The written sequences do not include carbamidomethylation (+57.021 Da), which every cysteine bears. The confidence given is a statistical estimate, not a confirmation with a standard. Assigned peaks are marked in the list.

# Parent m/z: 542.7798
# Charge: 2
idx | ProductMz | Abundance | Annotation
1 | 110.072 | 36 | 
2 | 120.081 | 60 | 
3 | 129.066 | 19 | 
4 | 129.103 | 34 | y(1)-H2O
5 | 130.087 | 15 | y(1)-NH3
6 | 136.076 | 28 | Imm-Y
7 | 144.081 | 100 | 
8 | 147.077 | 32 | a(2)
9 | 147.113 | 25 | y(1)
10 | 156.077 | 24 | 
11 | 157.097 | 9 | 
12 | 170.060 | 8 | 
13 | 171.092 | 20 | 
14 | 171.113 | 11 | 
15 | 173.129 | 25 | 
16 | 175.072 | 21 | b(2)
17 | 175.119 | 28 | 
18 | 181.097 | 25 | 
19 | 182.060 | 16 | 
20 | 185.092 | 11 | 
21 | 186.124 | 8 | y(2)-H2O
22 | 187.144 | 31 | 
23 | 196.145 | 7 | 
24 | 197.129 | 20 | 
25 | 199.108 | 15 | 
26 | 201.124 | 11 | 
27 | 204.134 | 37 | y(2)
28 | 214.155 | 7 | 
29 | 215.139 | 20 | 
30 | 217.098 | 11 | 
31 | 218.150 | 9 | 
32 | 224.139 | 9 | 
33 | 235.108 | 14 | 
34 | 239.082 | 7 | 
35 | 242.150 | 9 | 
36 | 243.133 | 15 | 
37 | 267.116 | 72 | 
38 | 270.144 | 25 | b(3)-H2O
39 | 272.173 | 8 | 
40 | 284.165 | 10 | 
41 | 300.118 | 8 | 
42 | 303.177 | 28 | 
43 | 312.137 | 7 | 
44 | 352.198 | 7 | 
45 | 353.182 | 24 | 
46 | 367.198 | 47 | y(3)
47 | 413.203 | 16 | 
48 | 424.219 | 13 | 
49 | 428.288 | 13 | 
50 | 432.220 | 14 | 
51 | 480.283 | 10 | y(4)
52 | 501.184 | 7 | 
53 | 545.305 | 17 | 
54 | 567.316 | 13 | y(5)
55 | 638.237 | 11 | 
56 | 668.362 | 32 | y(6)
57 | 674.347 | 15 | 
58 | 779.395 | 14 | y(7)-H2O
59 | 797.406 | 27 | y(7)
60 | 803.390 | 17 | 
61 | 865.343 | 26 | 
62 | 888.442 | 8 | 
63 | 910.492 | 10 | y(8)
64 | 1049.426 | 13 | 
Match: SSLETSLYGK
Certainty: 0.99
Alternatives: none close
Monoisotopic mass: 1083.5448 Da
Precursor mass error: +0.2 ppm
Bonds covered: 8 of 9
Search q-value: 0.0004
Order not shown by the fragments: none

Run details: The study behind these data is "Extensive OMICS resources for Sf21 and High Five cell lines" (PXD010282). The study's record names Spodoptera frugiperda and Trichoplusia ni. Conditions of this sample: strain: Sf21; material: cells; extract: tryptic peptides, high pH reversed-phase prefractionated; method: MaxQuant Andromeda peak list, HCD FTMS. Protein digestion was performed with trypsin. Fragment peaks have been charge-reduced to 1+ wherever their charge could be determined.